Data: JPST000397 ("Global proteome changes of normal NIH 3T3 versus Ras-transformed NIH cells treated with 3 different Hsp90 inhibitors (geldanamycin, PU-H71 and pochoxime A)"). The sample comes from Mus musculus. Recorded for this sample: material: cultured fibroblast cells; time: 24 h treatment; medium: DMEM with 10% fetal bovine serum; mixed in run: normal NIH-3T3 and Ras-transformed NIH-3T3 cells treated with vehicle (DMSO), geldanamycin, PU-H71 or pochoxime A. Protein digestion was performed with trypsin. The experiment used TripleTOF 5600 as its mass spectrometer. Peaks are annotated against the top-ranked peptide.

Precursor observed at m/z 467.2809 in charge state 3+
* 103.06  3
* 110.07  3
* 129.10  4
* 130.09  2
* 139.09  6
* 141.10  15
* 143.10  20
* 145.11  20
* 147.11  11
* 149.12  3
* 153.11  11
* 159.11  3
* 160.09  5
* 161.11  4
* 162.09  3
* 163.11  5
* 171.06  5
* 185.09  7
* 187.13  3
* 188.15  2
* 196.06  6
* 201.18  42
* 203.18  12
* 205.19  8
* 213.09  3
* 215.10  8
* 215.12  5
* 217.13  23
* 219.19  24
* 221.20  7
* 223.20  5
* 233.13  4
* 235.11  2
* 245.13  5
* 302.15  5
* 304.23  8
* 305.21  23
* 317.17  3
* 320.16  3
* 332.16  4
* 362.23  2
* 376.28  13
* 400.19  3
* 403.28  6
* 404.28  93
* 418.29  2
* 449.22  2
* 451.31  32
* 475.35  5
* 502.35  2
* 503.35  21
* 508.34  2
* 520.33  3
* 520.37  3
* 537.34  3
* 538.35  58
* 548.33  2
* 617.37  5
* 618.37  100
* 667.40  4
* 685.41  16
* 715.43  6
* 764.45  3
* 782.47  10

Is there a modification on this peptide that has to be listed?
Modified: yes (an iTRAQ 8-plex tag on the N-terminus and an iTRAQ 8-plex tag on K7).

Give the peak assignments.
y1	451.31
y2	538.35
y3	685.41
y4	782.47
b1	404.28
b2	503.35
b3	618.37
b4	715.43
y2-H2O	520.33
y3-H2O	667.40
y4-H2O	764.45
a1	376.28
a2	475.35
int. DP-CO	185.09
int. DP	213.09
int. VD	215.10
int. FS	235.11
int. PFS	332.16
intact tag	305.21

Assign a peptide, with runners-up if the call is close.
[iTRAQ8plex]-VVDPFSK[iTRAQ8plex]
Assignment confidence: almost certain
Close rivals: none found

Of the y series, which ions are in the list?
y1, y2, y3 and y4.

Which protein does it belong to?
Small ribosomal subunit protein eS1 (Rps3a, P97351), residues 21 to 27 (not unique: other genes encoding it, 1).

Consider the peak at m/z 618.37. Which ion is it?
m/z 618.37, ion b3, the first 3 residues (VVD), charge 1+.

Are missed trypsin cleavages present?
There are none.